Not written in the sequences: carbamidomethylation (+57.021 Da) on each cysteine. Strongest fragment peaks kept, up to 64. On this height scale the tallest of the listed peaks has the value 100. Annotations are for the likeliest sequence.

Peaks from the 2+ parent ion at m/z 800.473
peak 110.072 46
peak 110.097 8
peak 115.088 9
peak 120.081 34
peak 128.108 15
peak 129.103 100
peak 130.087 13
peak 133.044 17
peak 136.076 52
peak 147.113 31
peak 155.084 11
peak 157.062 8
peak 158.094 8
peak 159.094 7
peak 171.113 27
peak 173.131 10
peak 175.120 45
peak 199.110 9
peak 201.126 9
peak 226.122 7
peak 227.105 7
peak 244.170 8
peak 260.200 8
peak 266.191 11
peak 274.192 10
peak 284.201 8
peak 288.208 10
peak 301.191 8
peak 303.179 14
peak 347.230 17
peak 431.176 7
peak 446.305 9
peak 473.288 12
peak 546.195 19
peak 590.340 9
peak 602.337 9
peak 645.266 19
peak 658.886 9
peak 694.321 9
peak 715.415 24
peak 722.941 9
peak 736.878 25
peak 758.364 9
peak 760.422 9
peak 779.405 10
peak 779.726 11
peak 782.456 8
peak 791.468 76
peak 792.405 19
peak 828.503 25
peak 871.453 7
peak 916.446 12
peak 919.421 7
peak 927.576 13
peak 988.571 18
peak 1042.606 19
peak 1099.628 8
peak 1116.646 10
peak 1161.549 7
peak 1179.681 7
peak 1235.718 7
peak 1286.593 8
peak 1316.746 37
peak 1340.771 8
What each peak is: 128.108 -> a1, 129.103 -> y1-H2O, 130.087 -> y1-NH3, 147.113 -> y1, 260.200 -> y2, 266.191 -> b2-H2O, 284.201 -> b2, 347.230 -> y3, 446.305 -> y4, 658.886 -> y12^2, 722.941 -> y13^2, 791.468 -> p-H2O^2, 988.571 -> y9, 1099.628 -> y10-NH3, 1116.646 -> y10, 1235.718 -> b11-H2O, 1316.746 -> y12, 1340.771 -> b12
Sequences that fit: {"(+42.01)-LKSLQGDKLEVSLK": 0.80}
Observed mass: 1598.931 Da

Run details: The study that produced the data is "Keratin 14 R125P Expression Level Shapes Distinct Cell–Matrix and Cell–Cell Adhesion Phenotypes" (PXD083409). Origin (species): Homo sapiens. Recorded for this sample: material: integrin adhesion complexes from keratinocytes; time: 72 h culture; extract: DTBP-crosslinked integrin adhesion complex isolation, in-gel trypsin digestion. Digest: trypsin. The data come from Q Exactive HF.